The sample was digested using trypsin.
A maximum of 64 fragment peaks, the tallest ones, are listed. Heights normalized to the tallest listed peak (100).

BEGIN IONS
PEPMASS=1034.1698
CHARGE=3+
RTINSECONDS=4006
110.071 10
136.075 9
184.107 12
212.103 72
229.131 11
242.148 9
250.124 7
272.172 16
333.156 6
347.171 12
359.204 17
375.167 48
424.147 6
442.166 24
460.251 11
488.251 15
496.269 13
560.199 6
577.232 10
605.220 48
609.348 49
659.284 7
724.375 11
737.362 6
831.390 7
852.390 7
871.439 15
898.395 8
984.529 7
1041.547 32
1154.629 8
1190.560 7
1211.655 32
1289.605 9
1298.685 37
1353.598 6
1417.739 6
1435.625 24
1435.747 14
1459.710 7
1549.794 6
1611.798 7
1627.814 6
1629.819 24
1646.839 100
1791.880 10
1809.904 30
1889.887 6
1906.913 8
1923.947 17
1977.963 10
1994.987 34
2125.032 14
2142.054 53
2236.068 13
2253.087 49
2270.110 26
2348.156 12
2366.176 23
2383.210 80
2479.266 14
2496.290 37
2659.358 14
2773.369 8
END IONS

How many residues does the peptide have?
Its length is 27 residues.

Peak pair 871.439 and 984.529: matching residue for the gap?
Delta = 113.090; match: leucine or isoleucine (L/I) (residue mass 113.084).

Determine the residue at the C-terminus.
That is arginine (R).

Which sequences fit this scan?
1. DDPNYILQFANYPNHSGLGLFDIHSPR	very high, 99%

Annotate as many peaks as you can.
imm(H) 110.07
imm(Y) 136.08
internal-PN-CO 184.11
internal-PN 212.10
y2 272.17
internal-FAN 333.16
internal-QFA 347.17
y3 359.20
internal-PNY 375.17
b4-H2O 424.15
internal-PNYI 488.25
y4 496.27
b5 605.22
y5 609.35
y6 724.38
b7 831.39
y7 871.44
y8 984.53
y9 1041.55
y10 1154.63
y11 1211.66
y12 1298.69
y13-H2O 1417.74
y13 1435.75
y14 1549.79
y15-NH3 1629.82
y15 1646.84
y16-H2O 1791.88
y16 1809.90
y17-NH3 1906.91
y17 1923.95
y18-NH3 1977.96
y18 1994.99
y19-NH3 2125.03
y19 2142.05
y20-NH3 2253.09
y20 2270.11
y21-NH3 2366.18
y21 2383.21
y22-NH3 2479.27
y22 2496.29
y23 2659.36
y24 2773.37

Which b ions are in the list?
b5 and b7.

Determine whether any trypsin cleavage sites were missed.
None present.